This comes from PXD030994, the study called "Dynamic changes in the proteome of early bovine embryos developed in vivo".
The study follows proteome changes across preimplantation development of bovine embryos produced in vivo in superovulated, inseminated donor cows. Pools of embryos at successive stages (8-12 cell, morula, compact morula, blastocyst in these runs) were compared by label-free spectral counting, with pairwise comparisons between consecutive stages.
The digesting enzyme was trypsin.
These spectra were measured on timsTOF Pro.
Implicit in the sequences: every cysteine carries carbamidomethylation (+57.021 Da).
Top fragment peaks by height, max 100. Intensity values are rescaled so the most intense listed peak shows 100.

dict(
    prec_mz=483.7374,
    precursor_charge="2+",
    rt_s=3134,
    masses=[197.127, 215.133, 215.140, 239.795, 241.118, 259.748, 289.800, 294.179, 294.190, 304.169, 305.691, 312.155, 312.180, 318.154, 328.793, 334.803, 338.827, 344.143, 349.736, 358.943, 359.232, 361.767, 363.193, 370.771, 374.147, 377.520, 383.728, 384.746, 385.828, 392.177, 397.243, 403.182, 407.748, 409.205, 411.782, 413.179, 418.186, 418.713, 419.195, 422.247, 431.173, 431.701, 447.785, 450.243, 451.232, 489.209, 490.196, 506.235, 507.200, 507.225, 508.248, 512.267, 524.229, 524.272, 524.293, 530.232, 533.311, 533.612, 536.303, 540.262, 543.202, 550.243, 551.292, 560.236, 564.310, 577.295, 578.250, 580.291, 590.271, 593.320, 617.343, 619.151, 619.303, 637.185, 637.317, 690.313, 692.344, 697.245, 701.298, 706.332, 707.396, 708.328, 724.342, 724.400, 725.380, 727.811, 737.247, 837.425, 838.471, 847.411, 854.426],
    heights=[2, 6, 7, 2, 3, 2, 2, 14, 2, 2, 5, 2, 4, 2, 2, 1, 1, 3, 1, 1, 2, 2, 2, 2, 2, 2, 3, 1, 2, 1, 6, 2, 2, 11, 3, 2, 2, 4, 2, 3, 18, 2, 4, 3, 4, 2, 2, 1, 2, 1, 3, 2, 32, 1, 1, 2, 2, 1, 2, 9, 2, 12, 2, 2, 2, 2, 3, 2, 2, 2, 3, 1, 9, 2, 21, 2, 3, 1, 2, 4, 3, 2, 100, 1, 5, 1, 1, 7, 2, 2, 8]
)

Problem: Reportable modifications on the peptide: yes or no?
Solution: The answer is no.

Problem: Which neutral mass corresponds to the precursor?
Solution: 965.460 Da = 2 × (m/z − 1.00728).

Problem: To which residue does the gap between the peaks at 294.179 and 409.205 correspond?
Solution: For a gap of 115.026, the match is aspartate (D), with residue mass 115.027.

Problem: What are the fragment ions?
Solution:
294.179	y2 +FK
409.205	y3 +D
524.229	y4 +D
637.317	y5 +L
724.342	y6 +S
837.425	y7 +I
392.177	y3-NH3
507.200	y4-NH3
619.303	y5-H2O
706.332	y6-H2O
312.155	b3-H2O
540.262	b5-H2O
215.140	a2
344.143	internal LDD
431.173	internal SLDD

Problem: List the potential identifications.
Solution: EISLDDFK [very high]

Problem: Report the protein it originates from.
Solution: Thioredoxin-dependent peroxide reductase, mitochondrial (PRDX3, P35705), residues 85 to 92.

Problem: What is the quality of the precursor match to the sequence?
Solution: The mass error is -10.7 ppm, as the calculated m/z is 483.7426.

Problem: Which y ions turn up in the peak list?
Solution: y2, y3, y4, y5, y6 and y7.

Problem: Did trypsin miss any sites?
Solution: No site was missed.